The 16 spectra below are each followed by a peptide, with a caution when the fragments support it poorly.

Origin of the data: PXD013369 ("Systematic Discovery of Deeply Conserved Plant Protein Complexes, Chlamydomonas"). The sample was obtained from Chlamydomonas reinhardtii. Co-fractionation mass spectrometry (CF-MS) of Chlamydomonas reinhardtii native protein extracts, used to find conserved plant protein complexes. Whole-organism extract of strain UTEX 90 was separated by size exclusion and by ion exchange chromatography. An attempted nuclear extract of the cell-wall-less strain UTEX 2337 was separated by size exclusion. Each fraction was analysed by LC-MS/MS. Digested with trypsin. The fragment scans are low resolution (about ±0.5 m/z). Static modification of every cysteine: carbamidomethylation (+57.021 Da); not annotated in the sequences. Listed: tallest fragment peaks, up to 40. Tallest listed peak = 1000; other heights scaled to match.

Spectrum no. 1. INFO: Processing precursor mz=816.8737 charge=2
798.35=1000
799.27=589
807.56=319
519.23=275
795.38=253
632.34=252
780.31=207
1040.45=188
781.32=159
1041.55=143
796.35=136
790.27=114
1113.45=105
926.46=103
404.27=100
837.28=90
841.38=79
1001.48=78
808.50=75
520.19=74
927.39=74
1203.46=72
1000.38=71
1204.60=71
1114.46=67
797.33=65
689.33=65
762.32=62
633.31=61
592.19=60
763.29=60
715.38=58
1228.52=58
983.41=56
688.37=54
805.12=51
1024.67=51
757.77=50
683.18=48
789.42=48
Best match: ALDEYNMYLDTQR picked at isotope +1 - 99%
Theoretical neutral mass: 1630.7297 Da
Intensity explained: 48%
Peak assignments:
798.35=1000 [?]
799.27=589 [?]
807.56=319 [p-H2O++]
519.23=275 [y4+]
795.38=253 [y6+]
632.34=252 [y5+]
780.31=207 [?]
1040.45=188 [y8+]
781.32=159 [?]
1041.55=143 [y8+ isotope]
796.35=136 [y6+ isotope]
790.27=114 [?]
1113.45=105 [b9+]
926.46=103 [y7+]
404.27=100 [y3+]
837.28=90 [b7+]
841.38=79 [?]
1001.48=78 [?]
808.50=75 [?]
520.19=74 [y4+ isotope]
927.39=74 [y7+ isotope]
1203.46=72 [y9+]
1000.38=71 [b8+]
1204.60=71 [?]
1114.46=67 [b9+ isotope]
797.33=65 [?]
689.33=65 [b6-NH3+]
762.32=62 [?]
633.31=61 [y5+ isotope]
592.19=60 [b5+]
763.29=60 [?]
715.38=58 [?]
1228.52=58 [b10+]
983.41=56 [b8-NH3+]
688.37=54 [b6-H2O+]
805.12=51 [?]
1024.67=51 [?]
757.77=50 [?]
683.18=48 [?]
789.42=48 [?]

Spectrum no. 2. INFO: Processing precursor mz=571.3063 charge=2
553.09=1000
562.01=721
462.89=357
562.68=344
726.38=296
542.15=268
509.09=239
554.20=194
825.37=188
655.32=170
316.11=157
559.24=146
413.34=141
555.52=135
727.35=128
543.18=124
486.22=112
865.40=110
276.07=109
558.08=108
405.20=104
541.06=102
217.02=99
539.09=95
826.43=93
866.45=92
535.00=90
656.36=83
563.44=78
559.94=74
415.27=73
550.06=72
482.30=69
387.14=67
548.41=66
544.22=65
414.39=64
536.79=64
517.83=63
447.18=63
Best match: SEVVALHETR picked at isotope +1 - 99%
Theoretical neutral mass: 1139.5935 Da
Intensity explained: 55%
Peak assignments:
553.09=1000 [?]
562.01=721 [p-H2O++]
462.89=357 [y8++]
562.68=344 [p-NH3++]
726.38=296 [y6+]
542.15=268 [y4+]
509.09=239 [?]
554.20=194 [?]
825.37=188 [y7+]
655.32=170 [y5+]
316.11=157 [b3+]
559.24=146 [?]
413.34=141 [y7++]
555.52=135 [?]
727.35=128 [y6+ isotope]
543.18=124 [y4+ isotope]
486.22=112 [b5+]
865.40=110 [b8+]
276.07=109 [y2+]
558.08=108 [?]
405.20=104 [y3+]
541.06=102 [?]
217.02=99 [b2+]
539.09=95 [?]
826.43=93 [y7+ isotope]
866.45=92 [?]
535.00=90 [?]
656.36=83 [y5+ isotope]
563.44=78 [?]
559.94=74 [?]
415.27=73 [b4+]
550.06=72 [?]
482.30=69 [?]
387.14=67 [?]
548.41=66 [?]
544.22=65 [?]
414.39=64 [?]
536.79=64 [?]
517.83=63 [?]
447.18=63 [?]

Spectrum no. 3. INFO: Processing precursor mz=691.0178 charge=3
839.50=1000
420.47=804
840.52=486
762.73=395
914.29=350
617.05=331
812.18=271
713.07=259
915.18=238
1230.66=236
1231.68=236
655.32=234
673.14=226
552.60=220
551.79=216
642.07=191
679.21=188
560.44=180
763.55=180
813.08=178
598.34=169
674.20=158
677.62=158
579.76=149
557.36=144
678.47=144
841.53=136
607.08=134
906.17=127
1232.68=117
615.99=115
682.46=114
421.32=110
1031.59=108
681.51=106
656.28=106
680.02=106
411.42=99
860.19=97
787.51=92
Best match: MLALQTEEDAQPSGPLAAAR picked at isotope +2 - 90%
Theoretical neutral mass: 2068.0259 Da
Intensity explained: 45%
Peak assignments:
839.50=1000 [y9+]
420.47=804 [y9++]
840.52=486 [y9+ isotope]
762.73=395 [?]
914.29=350 [?]
617.05=331 [?]
812.18=271 [?]
713.07=259 [?]
915.18=238 [?]
1230.66=236 [b11+]
1231.68=236 [?]
655.32=234 [y7+]
673.14=226 [?]
552.60=220 [?]
551.79=216 [b10++]
642.07=191 [y13++]
679.21=188 [?]
560.44=180 [?]
763.55=180 [?]
813.08=178 [?]
598.34=169 [y6+]
674.20=158 [?]
677.62=158 [?]
579.76=149 [?]
557.36=144 [b5+]
678.47=144 [?]
841.53=136 [?]
607.08=134 [b11-H2O++]
906.17=127 [?]
1232.68=117 [?]
615.99=115 [b11++]
682.46=114 [?]
421.32=110 [?]
1031.59=108 [b9+]
681.51=106 [?]
656.28=106 [y7+ isotope]
680.02=106 [?]
411.42=99 [?]
860.19=97 [?]
787.51=92 [b7+]

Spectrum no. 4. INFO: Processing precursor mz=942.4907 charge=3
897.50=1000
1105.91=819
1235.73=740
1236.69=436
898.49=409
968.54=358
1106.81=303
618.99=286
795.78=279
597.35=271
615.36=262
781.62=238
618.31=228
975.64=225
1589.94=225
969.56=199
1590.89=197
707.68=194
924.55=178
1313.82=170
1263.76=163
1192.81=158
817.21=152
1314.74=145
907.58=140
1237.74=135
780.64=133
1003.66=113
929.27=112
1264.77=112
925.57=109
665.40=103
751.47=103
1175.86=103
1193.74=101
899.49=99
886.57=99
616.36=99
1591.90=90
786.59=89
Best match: SAAAAATAPAAAPAVAPSAAPAVAPAEAPADAR picked at isotope +1 - 60%
Peak assignments:
897.50=1000 [y9+]
1105.91=819 [y25++]
1235.73=740 [y13+]
1236.69=436 [y13+ isotope]
898.49=409 [y9+ isotope]
968.54=358 [y10+]
1106.81=303 [?]
618.99=286 [?]
795.78=279 [b20++]
597.35=271 [b8-H2O+]
615.36=262 [b8+]
781.62=238 [y17++]
618.31=228 [y13++]
975.64=225 [?]
1589.94=225 [b20+]
969.56=199 [y10+ isotope]
1590.89=197 [b20+ isotope]
707.68=194 [?]
924.55=178 [?]
1313.82=170 [?]
1263.76=163 [b16+]
1192.81=158 [b15+]
817.21=152 [y18++]
1314.74=145 [?]
907.58=140 [b12-H2O+]
1237.74=135 [?]
780.64=133 [?]
1003.66=113 [?]
929.27=112 [b23++]
1264.77=112 [b16+ isotope]
925.57=109 [?]
665.40=103 [?]
751.47=103 [?]
1175.86=103 [?]
1193.74=101 [b15+ isotope]
899.49=99 [?]
886.57=99 [?]
616.36=99 [b8+ isotope]
1591.90=90 [?]
786.59=89 [b20-H2O++]

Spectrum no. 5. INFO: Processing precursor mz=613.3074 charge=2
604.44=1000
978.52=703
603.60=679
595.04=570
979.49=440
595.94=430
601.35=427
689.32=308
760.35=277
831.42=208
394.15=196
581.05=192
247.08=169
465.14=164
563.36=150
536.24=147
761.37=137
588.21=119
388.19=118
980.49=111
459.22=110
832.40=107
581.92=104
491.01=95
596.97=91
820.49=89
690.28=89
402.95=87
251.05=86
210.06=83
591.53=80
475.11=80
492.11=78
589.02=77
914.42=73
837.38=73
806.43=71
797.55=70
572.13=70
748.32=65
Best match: VM[Oxidation]FAATEAGGVR picked at isotope +1 - 99%
Theoretical neutral mass: 1223.5969 Da
Intensity explained: 52%
Peak assignments:
604.44=1000 [?]
978.52=703 [y10+]
603.60=679 [p-H2O++]
595.04=570 [?]
979.49=440 [y10+ isotope]
595.94=430 [?]
601.35=427 [?]
689.32=308 [y7+]
760.35=277 [y8+]
831.42=208 [y9+]
394.15=196 [b3+]
581.05=192 [?]
247.08=169 [b2+]
465.14=164 [b4+]
563.36=150 [y11++]
536.24=147 [b5+]
761.37=137 [y8+ isotope]
588.21=119 [y6+]
388.19=118 [y4+]
980.49=111 [?]
459.22=110 [y5+]
832.40=107 [y9+ isotope]
581.92=104 [?]
491.01=95 [?]
596.97=91 [?]
820.49=89 [?]
690.28=89 [y7+ isotope]
402.95=87 [?]
251.05=86 [?]
210.06=83 [?]
591.53=80 [?]
475.11=80 [?]
492.11=78 [?]
589.02=77 [?]
914.42=73 [?]
837.38=73 [b8+]
806.43=71 [?]
797.55=70 [?]
572.13=70 [?]
748.32=65 [b7-H2O+]

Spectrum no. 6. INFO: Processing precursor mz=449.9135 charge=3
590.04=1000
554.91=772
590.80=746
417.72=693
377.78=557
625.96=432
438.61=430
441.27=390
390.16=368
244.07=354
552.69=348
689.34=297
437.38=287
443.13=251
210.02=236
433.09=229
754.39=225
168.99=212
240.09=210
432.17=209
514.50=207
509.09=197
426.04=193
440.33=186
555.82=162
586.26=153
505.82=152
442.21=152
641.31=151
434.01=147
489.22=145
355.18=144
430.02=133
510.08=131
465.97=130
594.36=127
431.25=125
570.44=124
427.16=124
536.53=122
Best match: PAAPEKPAAAAEPK - 99%
Theoretical neutral mass: 1346.7194 Da
Intensity explained: 48%
Peak assignments:
590.04=1000 [y12++]
554.91=772 [y11++]
590.80=746 [?]
417.72=693 [y13+++ or b9++]
377.78=557 [y8++]
625.96=432 [y13++]
438.61=430 [?]
441.27=390 [?]
390.16=368 [?]
244.07=354 [y2+]
552.69=348 [b12++]
689.34=297 [?]
437.38=287 [?]
443.13=251 [?]
210.02=236 [?]
433.09=229 [?]
754.39=225 [y8+]
168.99=212 [b2+]
240.09=210 [b3+]
432.17=209 [?]
514.50=207 [?]
509.09=197 [?]
426.04=193 [?]
440.33=186 [?]
555.82=162 [?]
586.26=153 [y6+]
505.82=152 [?]
442.21=152 [?]
641.31=151 [?]
434.01=147 [?]
489.22=145 [?]
355.18=144 [y3-H2O+]
430.02=133 [?]
510.08=131 [?]
465.97=130 [b5+]
594.36=127 [b6+]
431.25=125 [?]
570.44=124 [?]
427.16=124 [?]
536.53=122 [?]

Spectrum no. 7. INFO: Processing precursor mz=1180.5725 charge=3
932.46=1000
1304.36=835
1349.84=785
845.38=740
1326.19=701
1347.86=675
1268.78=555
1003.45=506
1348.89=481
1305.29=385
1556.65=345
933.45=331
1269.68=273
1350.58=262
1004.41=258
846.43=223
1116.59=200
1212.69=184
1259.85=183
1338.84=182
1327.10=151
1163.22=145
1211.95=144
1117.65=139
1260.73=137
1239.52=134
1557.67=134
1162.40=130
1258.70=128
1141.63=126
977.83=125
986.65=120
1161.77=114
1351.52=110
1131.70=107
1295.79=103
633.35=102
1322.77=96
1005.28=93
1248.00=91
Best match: GVTGLPTACPSPAHAVAYCGALEAALASPDAASTGAR picked at isotope +1 - 60%
Peak assignments:
932.46=1000 [y10+]
1304.36=835 [b27++]
1349.84=785 [?]
845.38=740 [y9+]
1326.19=701 [?]
1347.86=675 [b28++]
1268.78=555 [b26++]
1003.45=506 [y11+]
1348.89=481 [?]
1305.29=385 [?]
1556.65=345 [y32++]
933.45=331 [y10+ isotope]
1269.68=273 [?]
1350.58=262 [?]
1004.41=258 [y11+ isotope]
846.43=223 [y9+ isotope]
1116.59=200 [y12+]
1212.69=184 [?]
1259.85=183 [b26-H2O++]
1338.84=182 [b28-H2O++]
1327.10=151 [?]
1163.22=145 [?]
1211.95=144 [b25++]
1117.65=139 [y12+ isotope]
1260.73=137 [?]
1239.52=134 [?]
1557.67=134 [?]
1162.40=130 [?]
1258.70=128 [y14+]
1141.63=126 [?]
977.83=125 [?]
986.65=120 [?]
1161.77=114 [?]
1351.52=110 [?]
1131.70=107 [?]
1295.79=103 [?]
633.35=102 [y7+]
1322.77=96 [?]
1005.28=93 [?]
1248.00=91 [?]

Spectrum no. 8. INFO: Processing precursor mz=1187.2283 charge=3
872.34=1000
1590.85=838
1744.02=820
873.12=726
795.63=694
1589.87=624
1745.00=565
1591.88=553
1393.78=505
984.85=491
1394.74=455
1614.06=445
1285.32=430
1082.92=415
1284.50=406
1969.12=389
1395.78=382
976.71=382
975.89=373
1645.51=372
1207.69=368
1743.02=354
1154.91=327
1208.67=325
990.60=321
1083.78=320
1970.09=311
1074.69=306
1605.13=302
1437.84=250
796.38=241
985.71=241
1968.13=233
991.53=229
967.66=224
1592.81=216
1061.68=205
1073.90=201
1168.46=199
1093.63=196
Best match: IRPSSAYNTPYWTTN[Deamidated]SGAPVWNNNNSMTVGTR picked at isotope +2 - 30%; IRPSSAYNTPYWTTNSGAPVWNNNNSMTVGTR picked at isotope +3 - 15%; IRPSSAYN[Deamidated]TPYWTTNSGAPVWNNNNSMTVGTR picked at isotope +2 - 5%; IRPSSAYNTPYWTTNSGAPVWN[Deamidated]NNNSMTVGTR picked at isotope +2 - 5%
Either deamidation, or the instrument picked a heavier isotope.
Peak assignments (top candidate):
872.34=1000 [?]
1590.85=838 [?]
1744.02=820 [?]
873.12=726 [?]
795.63=694 [y14++]
1589.87=624 [y14+]
1745.00=565 [?]
1591.88=553 [?]
1393.78=505 [y12+]
984.85=491 [b18++]
1394.74=455 [y12+ isotope]
1614.06=445 [?]
1285.32=430 [?]
1082.92=415 [b20++]
1284.50=406 [y23++]
1969.12=389 [b18+]
1395.78=382 [?]
976.71=382 [?]
975.89=373 [?]
1645.51=372 [?]
1207.69=368 [y11+]
1743.02=354 [?]
1154.91=327 [y21++]
1208.67=325 [y11+ isotope]
990.60=321 [b9+]
1083.78=320 [?]
1970.09=311 [b18+ isotope]
1074.69=306 [?]
1605.13=302 [?]
1437.84=250 [?]
796.38=241 [?]
985.71=241 [?]
1968.13=233 [?]
991.53=229 [b9+ isotope]
967.66=224 [?]
1592.81=216 [?]
1061.68=205 [y20++]
1073.90=201 [?]
1168.46=199 [?]
1093.63=196 [y10+]

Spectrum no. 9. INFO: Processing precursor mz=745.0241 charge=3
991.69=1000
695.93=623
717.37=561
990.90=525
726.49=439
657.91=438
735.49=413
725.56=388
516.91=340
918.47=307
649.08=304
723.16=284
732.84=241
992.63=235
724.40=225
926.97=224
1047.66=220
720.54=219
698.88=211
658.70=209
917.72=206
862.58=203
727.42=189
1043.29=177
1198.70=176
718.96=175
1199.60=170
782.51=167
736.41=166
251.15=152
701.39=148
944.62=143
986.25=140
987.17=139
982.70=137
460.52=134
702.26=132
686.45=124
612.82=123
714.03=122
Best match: HLKEHHHICFGCN[Deamidated]YHLK picked at isotope +2 - 50%
Peak assignments:
991.69=1000 [?]
695.93=623 [b16+++]
717.37=561 [?]
990.90=525 [y15++]
726.49=439 [?]
657.91=438 [b15+++]
735.49=413 [?]
725.56=388 [y11++]
516.91=340 [b8++]
918.47=307 [?]
649.08=304 [?]
723.16=284 [?]
732.84=241 [?]
992.63=235 [?]
724.40=225 [?]
926.97=224 [y14++]
1047.66=220 [y16++]
720.54=219 [?]
698.88=211 [b11++ or y16+++]
658.70=209 [?]
917.72=206 [b14++ or y14-H2O++]
862.58=203 [y13++]
727.42=189 [?]
1043.29=177 [b16++]
1198.70=176 [?]
718.96=175 [?]
1199.60=170 [?]
782.51=167 [b6+]
736.41=166 [?]
251.15=152 [b2+]
701.39=148 [?]
944.62=143 [?]
986.25=140 [b15++]
987.17=139 [?]
982.70=137 [?]
460.52=134 [b7++ or b11-H2O+++]
702.26=132 [?]
686.45=124 [?]
612.82=123 [?]
714.03=122 [?]

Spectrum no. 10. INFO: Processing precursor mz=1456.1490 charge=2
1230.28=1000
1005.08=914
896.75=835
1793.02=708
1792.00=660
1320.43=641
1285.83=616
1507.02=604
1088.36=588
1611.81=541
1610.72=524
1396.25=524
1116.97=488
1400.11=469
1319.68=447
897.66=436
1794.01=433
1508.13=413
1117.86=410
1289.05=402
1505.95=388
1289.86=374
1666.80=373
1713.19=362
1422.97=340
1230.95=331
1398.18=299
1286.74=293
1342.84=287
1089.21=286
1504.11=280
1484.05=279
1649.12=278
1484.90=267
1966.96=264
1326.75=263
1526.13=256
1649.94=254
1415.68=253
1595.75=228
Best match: VDADFLANVDALAEDAFDDQCTGANPR picked at isotope +1 - 60%
Peak assignments:
1230.28=1000 [?]
1005.08=914 [?]
896.75=835 [?]
1793.02=708 [?]
1792.00=660 [?]
1320.43=641 [?]
1285.83=616 [?]
1507.02=604 [?]
1088.36=588 [?]
1611.81=541 [?]
1610.72=524 [?]
1396.25=524 [?]
1116.97=488 [?]
1400.11=469 [?]
1319.68=447 [?]
897.66=436 [?]
1794.01=433 [?]
1508.13=413 [?]
1117.86=410 [?]
1289.05=402 [?]
1505.95=388 [?]
1289.86=374 [?]
1666.80=373 [y15+]
1713.19=362 [?]
1422.97=340 [?]
1230.95=331 [?]
1398.18=299 [?]
1286.74=293 [?]
1342.84=287 [?]
1089.21=286 [?]
1504.11=280 [?]
1484.05=279 [?]
1649.12=278 [?]
1484.90=267 [?]
1966.96=264 [?]
1326.75=263 [?]
1526.13=256 [?]
1649.94=254 [?]
1415.68=253 [?]
1595.75=228 [y14+]

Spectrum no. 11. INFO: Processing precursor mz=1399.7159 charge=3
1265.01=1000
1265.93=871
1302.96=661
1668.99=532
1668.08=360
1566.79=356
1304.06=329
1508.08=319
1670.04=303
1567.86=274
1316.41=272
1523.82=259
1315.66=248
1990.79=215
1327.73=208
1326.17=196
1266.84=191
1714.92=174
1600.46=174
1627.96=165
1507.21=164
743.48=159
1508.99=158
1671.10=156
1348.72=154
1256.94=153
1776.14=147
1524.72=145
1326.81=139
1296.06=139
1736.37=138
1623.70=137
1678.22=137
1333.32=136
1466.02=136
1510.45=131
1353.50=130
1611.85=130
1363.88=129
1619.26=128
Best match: RGGPLSLTSPDMLAAVTPPVQGVQLSVMQFMEN[Deamidated]PDAATLR picked at isotope +1 - 60%
Peak assignments:
1265.01=1000 [y23++]
1265.93=871 [?]
1302.96=661 [?]
1668.99=532 [?]
1668.08=360 [b17+]
1566.79=356 [b16+]
1304.06=329 [?]
1508.08=319 [?]
1670.04=303 [?]
1567.86=274 [b16+ isotope]
1316.41=272 [?]
1523.82=259 [?]
1315.66=248 [y24++]
1990.79=215 [?]
1327.73=208 [?]
1326.17=196 [?]
1266.84=191 [?]
1714.92=174 [?]
1600.46=174 [?]
1627.96=165 [?]
1507.21=164 [?]
743.48=159 [y7+]
1508.99=158 [?]
1671.10=156 [?]
1348.72=154 [?]
1256.94=153 [?]
1776.14=147 [b34++]
1524.72=145 [?]
1326.81=139 [?]
1296.06=139 [?]
1736.37=138 [?]
1623.70=137 [y14+]
1678.22=137 [?]
1333.32=136 [?]
1466.02=136 [?]
1510.45=131 [?]
1353.50=130 [?]
1611.85=130 [?]
1363.88=129 [?]
1619.26=128 [?]

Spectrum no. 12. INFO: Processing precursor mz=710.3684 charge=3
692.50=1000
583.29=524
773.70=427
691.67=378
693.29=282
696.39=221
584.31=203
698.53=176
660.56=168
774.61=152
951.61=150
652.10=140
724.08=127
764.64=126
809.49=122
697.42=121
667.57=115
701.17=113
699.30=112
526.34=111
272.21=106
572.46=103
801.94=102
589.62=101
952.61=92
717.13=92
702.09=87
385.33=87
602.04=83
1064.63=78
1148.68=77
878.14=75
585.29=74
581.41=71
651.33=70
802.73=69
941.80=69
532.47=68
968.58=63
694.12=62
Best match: VDGDNSHLPLLSALLGYDTK picked at isotope +1 - 85%
Theoretical neutral mass: 2127.0848 Da
Intensity explained: 39%
Peak assignments:
692.50=1000 [?]
583.29=524 [y5+]
773.70=427 [b15++]
691.67=378 [?]
693.29=282 [?]
696.39=221 [y6+]
584.31=203 [y5+ isotope]
698.53=176 [?]
660.56=168 [b13++]
774.61=152 [?]
951.61=150 [?]
652.10=140 [?]
724.08=127 [?]
764.64=126 [b15-H2O++]
809.49=122 [y7+]
697.42=121 [y6+ isotope]
667.57=115 [?]
701.17=113 [?]
699.30=112 [?]
526.34=111 [y4+]
272.21=106 [b3+]
572.46=103 [b11-H2O++]
801.94=102 [b16++]
589.62=101 [?]
952.61=92 [?]
717.13=92 [b14++]
702.09=87 [?]
385.33=87 [?]
602.04=83 [?]
1064.63=78 [?]
1148.68=77 [?]
878.14=75 [?]
585.29=74 [?]
581.41=71 [?]
651.33=70 [b13-H2O++]
802.73=69 [?]
941.80=69 [?]
532.47=68 [?]
968.58=63 [?]
694.12=62 [?]

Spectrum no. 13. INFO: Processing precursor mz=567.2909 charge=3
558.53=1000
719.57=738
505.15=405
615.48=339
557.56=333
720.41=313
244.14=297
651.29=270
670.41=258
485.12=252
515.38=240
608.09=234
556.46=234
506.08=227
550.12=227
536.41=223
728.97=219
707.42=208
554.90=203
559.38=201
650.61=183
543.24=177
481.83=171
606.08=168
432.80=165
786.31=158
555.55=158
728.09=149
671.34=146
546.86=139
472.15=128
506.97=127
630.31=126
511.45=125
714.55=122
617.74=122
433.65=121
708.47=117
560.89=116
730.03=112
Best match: none found

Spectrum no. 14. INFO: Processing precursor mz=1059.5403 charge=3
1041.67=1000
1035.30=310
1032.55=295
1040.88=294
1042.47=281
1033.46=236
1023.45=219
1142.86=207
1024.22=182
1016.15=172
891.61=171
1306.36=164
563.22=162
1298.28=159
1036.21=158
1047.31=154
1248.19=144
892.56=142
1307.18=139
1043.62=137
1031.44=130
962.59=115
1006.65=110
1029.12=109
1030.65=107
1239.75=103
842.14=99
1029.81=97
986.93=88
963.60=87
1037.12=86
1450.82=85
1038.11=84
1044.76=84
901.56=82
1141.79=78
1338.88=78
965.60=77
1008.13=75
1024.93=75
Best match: TDSSGVDTNSFLLLSYVLNGQAGTAVSSLTR picked at isotope +3 - 60%
Peak assignments:
1041.67=1000 [?]
1035.30=310 [?]
1032.55=295 [y20++]
1040.88=294 [?]
1042.47=281 [?]
1033.46=236 [?]
1023.45=219 [?]
1142.86=207 [?]
1024.22=182 [?]
1016.15=172 [?]
891.61=171 [y9+]
1306.36=164 [b26++]
563.22=162 [y5+]
1298.28=159 [?]
1036.21=158 [?]
1047.31=154 [?]
1248.19=144 [?]
892.56=142 [?]
1307.18=139 [?]
1043.62=137 [?]
1031.44=130 [?]
962.59=115 [y10+]
1006.65=110 [?]
1029.12=109 [?]
1030.65=107 [?]
1239.75=103 [?]
842.14=99 [b16-H2O++]
1029.81=97 [?]
986.93=88 [?]
963.60=87 [y10+ isotope]
1037.12=86 [?]
1450.82=85 [b14+]
1038.11=84 [?]
1044.76=84 [?]
901.56=82 [?]
1141.79=78 [?]
1338.88=78 [?]
965.60=77 [?]
1008.13=75 [?]
1024.93=75 [?]

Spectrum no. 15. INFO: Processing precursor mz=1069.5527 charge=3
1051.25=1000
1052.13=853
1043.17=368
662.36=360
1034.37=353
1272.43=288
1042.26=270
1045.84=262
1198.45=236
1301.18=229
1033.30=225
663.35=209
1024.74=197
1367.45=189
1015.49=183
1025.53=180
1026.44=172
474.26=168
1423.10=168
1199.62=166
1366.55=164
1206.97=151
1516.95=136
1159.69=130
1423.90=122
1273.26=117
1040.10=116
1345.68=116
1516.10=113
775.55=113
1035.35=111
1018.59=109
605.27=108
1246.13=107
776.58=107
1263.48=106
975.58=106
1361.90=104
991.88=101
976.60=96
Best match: ITAVVADAEDNVFEGLTDLQQSLLGMLWR picked at isotope +2 - 45%; ITAVVADAEDN[Deamidated]VFEGLTDLQQSLLGMLWR picked at isotope +1 - 20%; ITAVVADAEDNVFEGLTDLQ[Deamidated]QSLLGMLWR picked at isotope +1 - 20%; ITAVVADAEDNVFEGLTDLQQ[Deamidated]SLLGMLWR picked at isotope +1 - 10%
Either deamidation, or the instrument picked a heavier isotope.
Peak assignments (top candidate):
1051.25=1000 [b20++]
1052.13=853 [?]
1043.17=368 [?]
662.36=360 [y5+]
1034.37=353 [?]
1272.43=288 [b24++]
1042.26=270 [?]
1045.84=262 [?]
1198.45=236 [b12+]
1301.18=229 [?]
1033.30=225 [?]
663.35=209 [?]
1024.74=197 [?]
1367.45=189 [?]
1015.49=183 [?]
1025.53=180 [?]
1026.44=172 [?]
474.26=168 [y3+]
1423.10=168 [b27++]
1199.62=166 [b12+ isotope]
1366.55=164 [b26++]
1206.97=151 [?]
1516.95=136 [?]
1159.69=130 [?]
1423.90=122 [?]
1273.26=117 [?]
1040.10=116 [?]
1345.68=116 [b13+]
1516.10=113 [b28++]
775.55=113 [y6+]
1035.35=111 [?]
1018.59=109 [?]
605.27=108 [y4+]
1246.13=107 [?]
776.58=107 [?]
1263.48=106 [?]
975.58=106 [y8+]
1361.90=104 [?]
991.88=101 [?]
976.60=96 [?]

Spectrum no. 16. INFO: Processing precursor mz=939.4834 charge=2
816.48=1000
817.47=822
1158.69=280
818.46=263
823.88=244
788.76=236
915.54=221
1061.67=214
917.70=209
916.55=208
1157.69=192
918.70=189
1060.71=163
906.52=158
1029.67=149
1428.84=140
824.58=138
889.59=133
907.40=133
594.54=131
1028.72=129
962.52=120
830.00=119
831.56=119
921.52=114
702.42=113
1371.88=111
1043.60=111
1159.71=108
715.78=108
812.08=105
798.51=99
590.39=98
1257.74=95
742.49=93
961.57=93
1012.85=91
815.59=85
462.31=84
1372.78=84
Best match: VMAFGN[Deamidated]VELVPEKGEEK picked at isotope +1 - 60%; VMAFGNVELVPEKGEEK picked at isotope +2 - 30%
Either deamidation, or the instrument picked a heavier isotope.
Peak assignments (top candidate):
816.48=1000 [y7+]
817.47=822 [?]
1158.69=280 [b11+]
818.46=263 [?]
823.88=244 [?]
788.76=236 [y14++]
915.54=221 [y8+]
1061.67=214 [b10+]
917.70=209 [?]
916.55=208 [?]
1157.69=192 [y10+]
918.70=189 [?]
1060.71=163 [?]
906.52=158 [?]
1029.67=149 [?]
1428.84=140 [y13+]
824.58=138 [?]
889.59=133 [y16++]
907.40=133 [?]
594.54=131 [?]
1028.72=129 [y9+]
962.52=120 [b9+]
830.00=119 [?]
831.56=119 [?]
921.52=114 [?]
702.42=113 [b7-H2O+ or y6-NH3+]
1371.88=111 [y12+]
1043.60=111 [b10-H2O+]
1159.71=108 [b11+ isotope]
715.78=108 [?]
812.08=105 [?]
798.51=99 [y7-H2O+]
590.39=98 [y5+]
1257.74=95 [?]
742.49=93 [?]
961.57=93 [?]
1012.85=91 [?]
815.59=85 [?]
462.31=84 [y4+]
1372.78=84 [y12+ isotope]